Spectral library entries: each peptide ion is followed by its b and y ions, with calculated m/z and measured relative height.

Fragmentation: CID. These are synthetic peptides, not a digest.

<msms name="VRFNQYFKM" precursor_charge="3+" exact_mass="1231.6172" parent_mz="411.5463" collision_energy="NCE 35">
<masses>139.580 150.058 202.126 213.114 256.177 259.148 278.153 294.646 323.177 358.675 403.245 404.709 415.697 425.222 478.243 489.231 517.288 542.290 567.282 588.285 645.347 716.344 808.410 830.387 955.478 977.455</masses>
<heights>1 5 1 2 14 8 9 14 94 7 6 5 1 100 2 12 13 14 3 66 19 1 1 1 2 1</heights>
<ann>"y2 2+" "y1" "b3 2+" "y3 2+" "b2" "b4 2+" "y2" "y4 2+" "b5 2+" "y5 2+" "b3" "b6 2+" "y6 2+" "y3" "b7 2+" "y7 2+" "b4" "b8 2+" "y8 2+" "y4" "b5" "y5" "b6" "y6" "b7" "y7"</ann>
</msms>

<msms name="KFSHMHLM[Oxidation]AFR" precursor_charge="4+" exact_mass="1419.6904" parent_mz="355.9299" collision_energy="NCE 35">
<masses>161.597 167.425 175.119 182.105 197.116 211.106 250.634 256.792 264.139 270.634 276.171 294.487 307.819 322.187 327.176 343.498 353.506 363.203 367.177 382.516 384.684 393.224 395.705 416.200 431.539 441.226 461.225 500.262 514.744 529.755 540.260 550.262 573.271 631.302 653.344 768.361 790.403 921.443</masses>
<heights>1 1 5 1 2 1 3 1 1 4 1 1 2 12 36 3 1 3 1 10 9 36 8 3 100 10 18 1 1 3 7 1 3 1 2 1 1 1</heights>
<ann>"y2 2+" "b4 3+" "y1" "b3 2+" "y3 2+" "b5 3+" "b4 2+" "b6 3+" "y6 3+" "y4 2+" "b2" "b7 3+" "y7 3+" "y2" "y5 2+" "b8 3+" "y8 3+" "b3" "b9 3+" "y9 3+" "b6 2+" "y3" "y6 2+" "b10 3+" "y10 3+" "b7 2+" "y7 2+" "b4" "b8 2+" "y8 2+" "y4" "b9 2+" "y9 2+" "b5" "y5" "b6" "y6" "y7"</ann>
</msms>

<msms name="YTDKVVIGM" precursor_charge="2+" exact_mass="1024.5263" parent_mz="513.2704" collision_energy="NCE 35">
<masses>150.058 207.080 265.118 304.158 320.164 323.701 380.145 381.215 410.234 419.232 438.745 508.240 518.301 607.309 646.396 706.377 761.423 819.461 862.470 876.483</masses>
<heights>8 43 22 2 30 1 8 1 4 7 14 1 1 7 7 53 67 100 10 30</heights>
<ann>"y1" "y2" "b2" "b5 2+" "y3" "y6 2+" "b3" "y7 2+" "b7 2+" "y4" "b8 2+" "b4" "y5" "b5" "y6" "b6" "y7" "b7" "y8" "b8"</ann>
</msms>

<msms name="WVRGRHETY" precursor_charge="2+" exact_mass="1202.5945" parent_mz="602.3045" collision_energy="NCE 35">
<masses>182.081 275.119 283.129 286.155 328.193 353.169 412.171 442.256 499.278 509.265 511.768 549.230 655.379 918.454 921.480 1022.528</masses>
<heights>100 1 1 3 1 2 1 1 1 2 34 2 1 1 1 7</heights>
<ann>"y1" "y4 2+" "y2" "b2" "b5 2+" "y5 2+" "y3" "b3" "b4" "y8 2+" "b8 2+" "y4" "b5" "y7" "b7" "b8"</ann>
</msms>

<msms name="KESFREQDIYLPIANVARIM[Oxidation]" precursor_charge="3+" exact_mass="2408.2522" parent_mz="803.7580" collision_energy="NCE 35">
<masses>258.145 279.137 303.176 345.177 360.197 389.198 435.238 452.258 453.227 492.245 500.784 506.276 510.741 557.326 567.283 605.344 648.346 648.815 695.400 705.357 719.387 753.883 777.389 790.424 810.425 816.943 845.944 881.464 902.965 903.508 905.448 952.499 959.514 988.018 1000.561 1020.474 1076.565 1113.645 1122.610 1133.559 1141.086 1276.708 1296.622 1389.792 1409.706 1504.819 1619.843</masses>
<heights>2 6 1 2 4 3 7 2 3 7 35 24 20 12 19 13 25 25 7 87 32 32 10 39 3 11 36 2 11 24 7 28 3 13 100 7 12 13 58 12 25 5 7 1 24 1 1</heights>
<ann>"b2" "y2" "y5 2+" "b3" "y6 2+" "b6 2+" "y3" "y8 2+" "b7 2+" "b4" "y9 2+" "y4" "b8 2+" "y10 2+" "b9 2+" "y5" "b5" "b10 2+" "y12 2+" "b11 2+" "y6" "b12 2+" "b6" "y7" "b13 2+" "y14 2+" "b14 2+" "y15 2+" "b15 2+" "y8" "b7" "b16 2+" "y16 2+" "b17 2+" "y9" "b8" "y18 2+" "y10" "b19 2+" "b9" "y19 2+" "y11" "b10" "y12" "b11" "y13" "b13"</ann>
</msms>

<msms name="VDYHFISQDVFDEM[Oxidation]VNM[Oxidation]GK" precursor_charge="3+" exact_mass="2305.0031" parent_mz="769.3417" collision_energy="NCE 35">
<masses>233.110 258.116 351.170 356.162 378.166 388.192 420.683 431.708 465.213 478.197 515.225 551.731 553.251 564.281 601.265 602.785 658.779 662.293 676.320 711.316 733.833 775.377 822.866 840.359 862.409 921.406 955.386 964.930 978.428 990.468 1046.461 1051.945 1080.456 1102.454 1103.975 1105.495 1204.563 1316.550 1351.632 1466.659</masses>
<heights>5 5 6 2 5 7 12 12 57 28 10 60 56 26 21 36 26 66 29 80 100 27 4 28 20 73 70 15 32 11 5 37 36 69 47 36 33 3 6 3</heights>
<ann>"y4 2+" "b4 2+" "y3" "y6 2+" "b3" "b6 2+" "y7 2+" "b7 2+" "y4" "y8 2+" "b4" "y9 2+" "b9 2+" "y5" "y10 2+" "b10 2+" "y11 2+" "b5" "b11 2+" "y6" "b12 2+" "b6" "y14 2+" "y7" "b7" "b15 2+" "y8" "y16 2+" "b16 2+" "b8" "y17 2+" "b17 2+" "b18 2+" "y9" "y18 2+" "b9" "b10" "y11" "b11" "b12"</ann>
</msms>

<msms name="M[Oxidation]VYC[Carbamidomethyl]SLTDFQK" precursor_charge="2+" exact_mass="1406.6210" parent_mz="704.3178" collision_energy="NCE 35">
<masses>247.111 275.171 376.203 410.174 419.719 422.240 537.267 570.205 581.266 638.314 657.237 751.398 770.321 838.430 871.369 986.396 998.461 1133.464 1161.525 1260.593 1261.523</masses>
<heights>14 5 1 34 1 14 25 13 9 37 6 15 15 42 9 10 60 8 100 3 12</heights>
<ann>"b2" "y2" "y6 2+" "b3" "y7 2+" "y3" "y4" "b4" "y9 2+" "y5" "b5" "y6" "b6" "y7" "b7" "b8" "y8" "b9" "y9" "y10" "b10"</ann>
</msms>